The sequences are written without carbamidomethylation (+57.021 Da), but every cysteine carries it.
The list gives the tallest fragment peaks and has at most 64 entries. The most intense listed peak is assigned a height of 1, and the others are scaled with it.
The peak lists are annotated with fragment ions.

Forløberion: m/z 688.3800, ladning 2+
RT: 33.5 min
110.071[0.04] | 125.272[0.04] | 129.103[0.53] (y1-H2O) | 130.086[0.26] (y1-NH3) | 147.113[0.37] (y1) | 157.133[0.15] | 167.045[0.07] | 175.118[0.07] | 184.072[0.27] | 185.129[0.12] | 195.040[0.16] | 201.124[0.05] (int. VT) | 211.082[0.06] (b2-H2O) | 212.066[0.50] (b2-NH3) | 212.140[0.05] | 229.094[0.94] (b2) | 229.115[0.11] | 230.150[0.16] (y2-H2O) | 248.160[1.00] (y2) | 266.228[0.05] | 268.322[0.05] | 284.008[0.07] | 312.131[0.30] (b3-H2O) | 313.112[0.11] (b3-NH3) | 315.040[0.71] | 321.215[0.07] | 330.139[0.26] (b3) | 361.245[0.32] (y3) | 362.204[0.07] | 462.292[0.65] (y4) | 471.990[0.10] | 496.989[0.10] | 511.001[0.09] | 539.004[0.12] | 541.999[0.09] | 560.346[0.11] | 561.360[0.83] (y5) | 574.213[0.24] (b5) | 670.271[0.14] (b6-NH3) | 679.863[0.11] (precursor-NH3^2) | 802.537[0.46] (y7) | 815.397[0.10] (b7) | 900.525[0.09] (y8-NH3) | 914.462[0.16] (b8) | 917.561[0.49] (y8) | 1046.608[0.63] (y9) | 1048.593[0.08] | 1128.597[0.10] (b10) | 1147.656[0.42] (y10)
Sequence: NNTEDLKVTITK, probability 90%
Chemical formula: C58H102N16O22; Theoretical neutral mass: 1374.7355 Da; Mass error: +7.3 ppm; Explained intensity: 77%; Cleavages seen: 9 of 11; Precursor neutral mass: 1374.745 Da; Residues the ladder does not order: L6-K7

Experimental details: Source organism: Homo sapiens. The spectra were recorded with HCD fragmentation.